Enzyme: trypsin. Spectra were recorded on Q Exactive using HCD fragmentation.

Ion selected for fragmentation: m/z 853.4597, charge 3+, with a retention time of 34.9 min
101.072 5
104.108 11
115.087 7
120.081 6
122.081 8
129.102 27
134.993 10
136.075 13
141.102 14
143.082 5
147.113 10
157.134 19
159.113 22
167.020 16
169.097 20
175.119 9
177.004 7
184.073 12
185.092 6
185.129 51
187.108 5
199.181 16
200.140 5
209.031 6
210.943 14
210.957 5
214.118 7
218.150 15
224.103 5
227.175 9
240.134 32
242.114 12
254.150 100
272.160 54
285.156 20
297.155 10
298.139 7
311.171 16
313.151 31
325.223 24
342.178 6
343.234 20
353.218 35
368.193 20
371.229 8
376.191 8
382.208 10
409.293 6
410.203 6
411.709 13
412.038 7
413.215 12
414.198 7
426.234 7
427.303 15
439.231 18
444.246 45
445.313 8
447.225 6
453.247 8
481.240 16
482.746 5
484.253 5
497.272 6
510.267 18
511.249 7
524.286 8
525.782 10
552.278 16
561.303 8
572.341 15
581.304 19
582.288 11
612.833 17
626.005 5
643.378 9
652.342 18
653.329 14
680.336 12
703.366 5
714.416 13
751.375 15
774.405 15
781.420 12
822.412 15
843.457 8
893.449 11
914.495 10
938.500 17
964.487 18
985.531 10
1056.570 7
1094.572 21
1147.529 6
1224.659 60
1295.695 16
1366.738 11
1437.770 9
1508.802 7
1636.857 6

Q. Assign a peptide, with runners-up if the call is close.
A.
- LASVPSGAPAAGAAAAAPAAAAEAAKPEAK - high

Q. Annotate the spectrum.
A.
mz,ion
115.087,internal-AA-CO
129.102,y1-H2O
141.102,internal-AP-CO
143.082,internal-AA
147.113,y1
157.134,a2
159.113,internal-SV-CO
169.097,internal-AP
185.092,internal-PS
185.129,b2
187.108,internal-SV
200.140,y2-H2O
214.118,internal-AAA
218.150,y2
224.103,internal-PSG-H2O
240.134,internal-APA
242.114,internal-PSG
254.150,b3-H2O
272.160,b3
285.156,internal-AAAA
297.155,internal-GAPA
298.139,internal-PEA
311.171,internal-APAA
313.151,internal-PSGA
343.234,a4
353.218,b4-H2O
368.193,internal-PAAGA
371.229,b4
382.208,internal-PAAAA
410.203,internal-PSGAP
426.234,y4-H2O
439.231,internal-PAAGAA
444.246,y4
481.240,internal-PSGAPA
511.249,internal-PAAAAE
572.341,y5
612.833,y13++
643.378,y6
714.416,y7
781.420,y18-H2O++
843.457,y8
914.495,y9
938.500,y22++
985.531,y10
1056.570,y11
1094.572,y26++
1224.659,y13
1295.695,y14
1366.738,y15
1437.770,y16
1508.802,y17
1636.857,y19